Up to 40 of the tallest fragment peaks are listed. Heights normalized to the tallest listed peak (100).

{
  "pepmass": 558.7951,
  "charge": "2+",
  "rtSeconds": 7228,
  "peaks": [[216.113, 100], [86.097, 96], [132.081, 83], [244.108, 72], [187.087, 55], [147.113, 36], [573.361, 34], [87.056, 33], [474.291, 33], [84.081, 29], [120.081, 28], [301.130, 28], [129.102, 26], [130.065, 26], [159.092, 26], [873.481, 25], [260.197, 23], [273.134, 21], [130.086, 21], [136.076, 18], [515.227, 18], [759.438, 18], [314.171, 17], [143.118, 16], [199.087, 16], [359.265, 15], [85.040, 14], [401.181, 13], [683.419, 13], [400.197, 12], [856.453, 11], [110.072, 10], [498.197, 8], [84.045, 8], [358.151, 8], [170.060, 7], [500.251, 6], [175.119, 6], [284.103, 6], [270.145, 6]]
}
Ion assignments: 147.113 y1, 260.197 y2, 359.265 y3, 474.291 y4, 573.361 y5, 759.438 y6, 873.481 y7, 244.108 b2, 358.151 b3, 129.102 y1-H2O, 130.086 y1-NH3, 856.453 y7-NH3, 216.113 a2, 273.134 internal WN-CO, 301.130 internal WN, 314.171 internal VDV, 400.197 internal NWV, 401.181 internal WVD, 500.251 internal WVDV, 515.227 internal NWVD, 84.081 K-NH3 immonium, 86.097 L/I immonium, 87.056 N immonium, 159.092 W immonium
Proposed sequence: GWNWVDVIK
Conf.: 99%
Mods: none | Theoretical neutral mass: 1115.5764 Da | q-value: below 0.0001

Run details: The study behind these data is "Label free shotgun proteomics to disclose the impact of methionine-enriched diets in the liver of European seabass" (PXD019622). The sample originates from Dicentrarchus labrax. Protein digestion was performed with trypsin. Acquisition was done on Q Exactive.